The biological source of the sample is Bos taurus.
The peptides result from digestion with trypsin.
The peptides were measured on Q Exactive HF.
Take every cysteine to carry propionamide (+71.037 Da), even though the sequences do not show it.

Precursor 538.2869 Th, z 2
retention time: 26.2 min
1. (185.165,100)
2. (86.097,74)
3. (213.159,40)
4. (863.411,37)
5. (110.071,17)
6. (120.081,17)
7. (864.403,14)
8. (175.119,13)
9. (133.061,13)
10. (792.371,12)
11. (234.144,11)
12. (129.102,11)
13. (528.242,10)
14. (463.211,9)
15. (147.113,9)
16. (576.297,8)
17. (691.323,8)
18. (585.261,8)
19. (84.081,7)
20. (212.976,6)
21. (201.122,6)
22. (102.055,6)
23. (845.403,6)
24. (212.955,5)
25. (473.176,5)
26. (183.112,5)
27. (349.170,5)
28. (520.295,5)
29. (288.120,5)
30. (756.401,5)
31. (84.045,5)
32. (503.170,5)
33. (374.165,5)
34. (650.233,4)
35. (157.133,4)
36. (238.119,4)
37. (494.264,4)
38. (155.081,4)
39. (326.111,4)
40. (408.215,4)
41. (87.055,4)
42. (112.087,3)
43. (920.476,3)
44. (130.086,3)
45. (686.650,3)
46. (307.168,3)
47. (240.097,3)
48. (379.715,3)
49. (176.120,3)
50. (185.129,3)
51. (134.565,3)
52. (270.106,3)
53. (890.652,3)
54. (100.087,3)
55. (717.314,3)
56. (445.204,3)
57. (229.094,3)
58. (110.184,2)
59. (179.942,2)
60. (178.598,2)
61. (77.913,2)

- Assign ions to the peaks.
  147.113 = y1 +K, 234.144 = y2 +S, 349.170 = y3 +D, 463.211 = y4 +N, 576.297 = y5 +I, 691.323 = y6 +D, 792.371 = y7 +T, 863.411 = y8 +A, 213.159 = b2 +VI, 129.102 = y1-H2O, 130.086 = y1-NH3, 445.204 = y4-H2O, 845.403 = y8-H2O, 185.165 = a2, 157.133 = IA-CO internal, 185.129 = IA internal, 270.106 = ATD-H2O internal, 288.120 = ATD internal, 84.081 = immonium K-NH3, 86.097 = immonium L/I, 87.055 = immonium N

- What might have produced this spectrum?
  VIATDINDSK (prob. 0.99)

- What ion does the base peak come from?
  m/z 185.165 is due to a2, that is, the first 2 residues (VI), charge 1+, minus CO.

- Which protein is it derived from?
  Dehydrogenase/reductase SDR family member 6 (BDH2, Q3T046), residues 33 to 42.